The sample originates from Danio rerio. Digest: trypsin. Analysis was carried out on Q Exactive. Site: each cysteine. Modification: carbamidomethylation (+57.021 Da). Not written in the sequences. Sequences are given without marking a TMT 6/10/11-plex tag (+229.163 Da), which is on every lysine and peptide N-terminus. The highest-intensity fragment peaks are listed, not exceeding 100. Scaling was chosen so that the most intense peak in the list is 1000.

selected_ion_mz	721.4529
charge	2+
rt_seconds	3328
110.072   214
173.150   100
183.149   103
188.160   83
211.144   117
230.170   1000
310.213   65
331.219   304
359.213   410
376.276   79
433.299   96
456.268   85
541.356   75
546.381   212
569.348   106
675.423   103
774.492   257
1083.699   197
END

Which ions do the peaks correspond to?
376.276 y1 +K; 433.299 y2 +G; 546.381 y3 +L; 675.423 y4 +E; 774.492 y5 +V; 1083.699 y8 +PLV; 359.213 b1 +E; 456.268 b2 +P; 569.348 b3 +L; 331.219 a1; 541.356 a3; 183.149 PL-CO internal; 211.144 PL internal; 310.213 PLV internal; 230.170 whole tag

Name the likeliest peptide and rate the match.
EPLVVELGK
Reliability: 99%
Other possibilities: none